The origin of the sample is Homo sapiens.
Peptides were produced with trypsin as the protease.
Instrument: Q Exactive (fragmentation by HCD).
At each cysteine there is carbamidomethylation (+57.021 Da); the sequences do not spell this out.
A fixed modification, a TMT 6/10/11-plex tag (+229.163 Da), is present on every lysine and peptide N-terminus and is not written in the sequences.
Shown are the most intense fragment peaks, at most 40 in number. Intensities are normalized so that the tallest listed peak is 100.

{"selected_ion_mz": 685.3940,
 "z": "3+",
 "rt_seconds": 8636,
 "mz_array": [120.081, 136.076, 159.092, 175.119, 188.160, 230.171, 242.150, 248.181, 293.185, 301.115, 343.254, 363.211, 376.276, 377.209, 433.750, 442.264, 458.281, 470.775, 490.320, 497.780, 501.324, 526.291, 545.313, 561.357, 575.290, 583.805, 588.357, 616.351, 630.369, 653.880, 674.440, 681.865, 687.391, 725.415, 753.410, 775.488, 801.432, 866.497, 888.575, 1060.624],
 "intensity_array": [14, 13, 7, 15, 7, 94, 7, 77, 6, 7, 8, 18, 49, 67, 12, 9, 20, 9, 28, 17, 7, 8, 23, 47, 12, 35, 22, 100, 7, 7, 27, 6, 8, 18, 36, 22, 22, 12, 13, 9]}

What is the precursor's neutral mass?
2053.160 Da [(m/z − 1.00728) × 3].

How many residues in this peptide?
Its length is 15 residues.

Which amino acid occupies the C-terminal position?
Lysine [K].

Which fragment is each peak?
230.171 is intact tag; 242.150 is LQ internal; 301.115 is QGD internal; 343.254 is b1; 376.276 is y1; 377.209 is b5++; 433.750 is b6++; 458.281 is b2; 490.320 is y2; 497.780 is b7++; 526.291 is b8++; 545.313 is b3; 561.357 is y3; 575.290 is b9-NH3++; 583.805 is b9++; 588.357 is a4; 616.351 is b4; 674.440 is y4; 681.865 is b11-H2O++; 725.415 is a5; 753.410 is b5; 775.488 is y5; 866.497 is b6; 888.575 is y6; 1060.624 is y8

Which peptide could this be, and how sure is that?
LDSAHLQGDLTLANK, 0.99

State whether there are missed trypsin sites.
None present.

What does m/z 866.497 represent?
Identity of m/z 866.497: b6 - the first 6 residues (LDSAHL), charge 1+.

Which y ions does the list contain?
y1, y2, y3, y4, y5, y6 and y8.

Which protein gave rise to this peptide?
Protein AHNAK2 (AHNAK2, Q8IVF2), residues 2130 to 2144.